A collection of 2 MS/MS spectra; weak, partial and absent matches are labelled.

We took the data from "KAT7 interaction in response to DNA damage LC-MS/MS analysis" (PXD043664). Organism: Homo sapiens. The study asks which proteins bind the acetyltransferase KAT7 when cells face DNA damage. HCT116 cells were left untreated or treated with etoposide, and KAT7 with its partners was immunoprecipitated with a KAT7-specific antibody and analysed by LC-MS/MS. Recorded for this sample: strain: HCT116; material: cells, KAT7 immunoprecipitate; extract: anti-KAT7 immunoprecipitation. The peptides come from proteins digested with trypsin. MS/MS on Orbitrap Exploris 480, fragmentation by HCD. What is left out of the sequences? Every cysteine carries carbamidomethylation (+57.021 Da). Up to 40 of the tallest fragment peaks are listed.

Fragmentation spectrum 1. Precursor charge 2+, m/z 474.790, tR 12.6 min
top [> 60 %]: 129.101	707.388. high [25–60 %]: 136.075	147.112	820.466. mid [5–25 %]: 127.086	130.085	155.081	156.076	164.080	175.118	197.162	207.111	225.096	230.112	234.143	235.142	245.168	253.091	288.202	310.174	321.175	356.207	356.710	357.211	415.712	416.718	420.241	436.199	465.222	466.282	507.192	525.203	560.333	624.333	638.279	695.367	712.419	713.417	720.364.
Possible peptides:
#1 KISTVVSSK - 0.95
From protein: Signal recognition particle 14 kDa protein (SRP14, P37108)
Marked peaks: y1-18 (129.10); y1-17 (130.09); y1 (147.11); y2 (234.14); y3 (321.18); y4 (420.24); y7 (707.39); y8 (820.47)

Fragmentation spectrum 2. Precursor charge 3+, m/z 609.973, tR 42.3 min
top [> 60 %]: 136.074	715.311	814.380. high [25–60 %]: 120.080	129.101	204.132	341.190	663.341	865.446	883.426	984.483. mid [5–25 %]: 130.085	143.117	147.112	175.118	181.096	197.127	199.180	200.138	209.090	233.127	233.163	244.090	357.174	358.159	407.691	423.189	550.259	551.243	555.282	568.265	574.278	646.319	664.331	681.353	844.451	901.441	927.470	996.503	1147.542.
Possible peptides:
#1 IQFKPDDGISPEYYR - 0.45
Marked peaks: F immonium (120.08); Y immonium (136.07); y1 (175.12); y6^2+ (407.69); y9^2+ (550.26); b12^2+ (664.33); y6 (814.38); b8-18 (883.43); b8 (901.44); y7 (927.47); y8 (984.48); b9-18 (996.50)